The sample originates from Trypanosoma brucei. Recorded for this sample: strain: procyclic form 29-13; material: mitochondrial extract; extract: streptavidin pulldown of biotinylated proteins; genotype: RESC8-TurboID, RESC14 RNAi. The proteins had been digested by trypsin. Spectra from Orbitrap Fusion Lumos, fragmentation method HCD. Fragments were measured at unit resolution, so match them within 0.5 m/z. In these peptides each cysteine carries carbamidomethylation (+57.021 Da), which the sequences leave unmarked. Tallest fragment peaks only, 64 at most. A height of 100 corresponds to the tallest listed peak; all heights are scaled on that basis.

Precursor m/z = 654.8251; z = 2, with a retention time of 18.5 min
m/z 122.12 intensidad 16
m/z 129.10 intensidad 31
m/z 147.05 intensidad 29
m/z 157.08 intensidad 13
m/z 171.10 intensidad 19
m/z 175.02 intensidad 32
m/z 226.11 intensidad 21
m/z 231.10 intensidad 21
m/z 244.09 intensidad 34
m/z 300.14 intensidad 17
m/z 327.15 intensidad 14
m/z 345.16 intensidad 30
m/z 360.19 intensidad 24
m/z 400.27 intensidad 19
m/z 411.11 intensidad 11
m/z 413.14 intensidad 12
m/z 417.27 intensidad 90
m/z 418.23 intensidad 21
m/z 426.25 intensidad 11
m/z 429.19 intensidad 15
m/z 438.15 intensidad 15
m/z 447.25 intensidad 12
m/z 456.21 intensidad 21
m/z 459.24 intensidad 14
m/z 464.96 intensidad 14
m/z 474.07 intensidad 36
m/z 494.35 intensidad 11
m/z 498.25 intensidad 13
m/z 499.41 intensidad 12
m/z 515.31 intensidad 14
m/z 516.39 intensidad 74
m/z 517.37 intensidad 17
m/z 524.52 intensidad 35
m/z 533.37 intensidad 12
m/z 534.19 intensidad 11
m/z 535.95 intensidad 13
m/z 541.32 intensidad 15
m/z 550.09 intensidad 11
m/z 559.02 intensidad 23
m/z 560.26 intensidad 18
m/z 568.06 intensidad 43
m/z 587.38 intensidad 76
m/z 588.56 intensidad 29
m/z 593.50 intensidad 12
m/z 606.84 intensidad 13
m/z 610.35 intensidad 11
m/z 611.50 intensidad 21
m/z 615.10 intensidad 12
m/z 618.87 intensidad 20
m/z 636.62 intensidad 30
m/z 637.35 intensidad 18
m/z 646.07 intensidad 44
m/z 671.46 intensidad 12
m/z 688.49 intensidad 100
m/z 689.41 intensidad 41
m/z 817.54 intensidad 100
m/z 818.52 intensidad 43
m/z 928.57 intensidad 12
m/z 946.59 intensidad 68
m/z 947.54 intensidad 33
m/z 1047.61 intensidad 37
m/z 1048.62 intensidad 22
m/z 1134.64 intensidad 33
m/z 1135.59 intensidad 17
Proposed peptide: SSSTEETAVGGRK (near certain, 99%)
PTMs: none; Precursor mass error: +3.0 ppm; Bonds covered: 10 of 12; Source protein: Dynamin-type G domain-containing protein (Tb07.22O10.400, Q57XN3); Protein positions: 361-373; Protein's organism: Trypanosoma brucei; Observed mass: 1307.636 Da; Stretches of unproven order: G11-K13
What each peak is: y1-H2O 129.10, a2 or y1 147.05, b2-H2O 157.08, b2 175.02, b3-H2O 244.09, b4-H2O 345.16, y3 360.19, y4-NH3 or y8-H2O^2 400.27, y4 417.27, y4 M+1 418.23, y9^2 474.07, y5 516.39, y5 M+1 517.37, y10^2 524.52, y11^2 568.06, y6 587.38, y6 M+1 588.56, y12^2 611.50, precursor-H2O^2 646.07, y7-NH3 671.46, y7 688.49, y7 M+1 689.41, y8 817.54, y8 M+1 818.52, y9-H2O 928.57, y9 946.59, y9 M+1 947.54, y10 1047.61, y10 M+1 1048.62, y11 1134.64, y11 M+1 1135.59